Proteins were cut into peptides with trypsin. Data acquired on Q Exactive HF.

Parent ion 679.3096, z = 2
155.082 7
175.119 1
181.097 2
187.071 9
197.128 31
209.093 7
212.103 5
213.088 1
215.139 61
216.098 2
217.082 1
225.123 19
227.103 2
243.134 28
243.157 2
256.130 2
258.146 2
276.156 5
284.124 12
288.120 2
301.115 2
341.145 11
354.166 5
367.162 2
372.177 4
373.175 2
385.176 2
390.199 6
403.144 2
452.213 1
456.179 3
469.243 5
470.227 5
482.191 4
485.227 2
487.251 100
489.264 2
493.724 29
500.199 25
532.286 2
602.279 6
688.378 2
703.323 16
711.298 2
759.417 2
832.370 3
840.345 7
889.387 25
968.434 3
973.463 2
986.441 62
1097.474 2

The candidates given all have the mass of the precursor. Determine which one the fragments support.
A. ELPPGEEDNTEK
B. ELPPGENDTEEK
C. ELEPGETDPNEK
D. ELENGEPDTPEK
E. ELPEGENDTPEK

C
Counting the matched b and y ions gives 2 for A, 2 for B, 11 for C, 5 for D and 5 for E.

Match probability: 99%
What each peak is: y2 at 276.156; y3 at 390.199; y4 at 487.251; y5 at 602.279; y6 at 703.323; y7 at 832.370; y8 at 889.387; y9 at 986.441; y9²⁺ at 493.724; b2 at 243.134; b3 at 372.177; y2-H2O at 258.146; y3-NH3 at 373.175; y4-H2O at 469.243; y4-NH3 at 470.227; y10-H2O at 1097.474; b2-H2O at 225.123; b3-H2O at 354.166; a2 at 215.139; int PG at 155.082; int GE at 187.071; int EP-H2O at 209.093; int PN at 212.103; int DP at 213.088; int TD at 217.082; int EP at 227.103; int EPG at 284.124; int GET at 288.120; int PNE at 341.145; int GETD at 403.144; int PGETD at 500.199